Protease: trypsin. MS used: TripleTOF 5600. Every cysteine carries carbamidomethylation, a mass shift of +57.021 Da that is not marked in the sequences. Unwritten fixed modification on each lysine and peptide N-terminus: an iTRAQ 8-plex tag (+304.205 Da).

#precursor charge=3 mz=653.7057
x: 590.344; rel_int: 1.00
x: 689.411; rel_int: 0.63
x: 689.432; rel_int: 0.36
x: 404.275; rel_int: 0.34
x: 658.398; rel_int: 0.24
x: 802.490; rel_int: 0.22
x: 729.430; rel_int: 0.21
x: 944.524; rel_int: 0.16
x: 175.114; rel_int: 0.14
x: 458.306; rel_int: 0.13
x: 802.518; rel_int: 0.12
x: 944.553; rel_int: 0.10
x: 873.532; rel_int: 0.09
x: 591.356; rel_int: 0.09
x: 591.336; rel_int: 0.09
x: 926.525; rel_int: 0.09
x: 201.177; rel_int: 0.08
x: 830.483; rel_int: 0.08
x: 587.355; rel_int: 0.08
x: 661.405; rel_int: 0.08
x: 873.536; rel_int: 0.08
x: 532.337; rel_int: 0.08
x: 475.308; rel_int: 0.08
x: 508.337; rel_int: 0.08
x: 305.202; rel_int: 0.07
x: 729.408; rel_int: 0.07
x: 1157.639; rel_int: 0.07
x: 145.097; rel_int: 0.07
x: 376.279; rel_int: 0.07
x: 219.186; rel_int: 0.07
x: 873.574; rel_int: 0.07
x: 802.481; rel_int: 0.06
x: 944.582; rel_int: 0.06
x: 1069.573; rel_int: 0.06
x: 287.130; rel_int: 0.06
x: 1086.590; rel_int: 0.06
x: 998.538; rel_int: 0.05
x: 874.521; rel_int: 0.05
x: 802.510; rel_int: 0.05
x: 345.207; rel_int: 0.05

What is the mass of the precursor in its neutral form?
Result 1958.095 Da; calc: (m/z − 1.00728) × 3.

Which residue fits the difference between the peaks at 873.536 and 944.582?
The spacing of 71.046 matches alanine (A), whose residue mass is 71.037.

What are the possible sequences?
VADVIAAANTAAEVALR
Chance of being right: 0.99

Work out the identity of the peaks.
a1 = 376.28, b1 = 404.28, y4 = 458.31, y5 = 587.36, b3 = 590.34, y6 = 658.40, b4 = 689.41, y7 = 729.43, b5 = 802.49, y8 = 830.48, b6 = 873.54, y9 = 944.52, b7 = 944.58, y10-NH3 = 998.54, y11-NH3 = 1069.57, y11 = 1086.59, y12 = 1157.64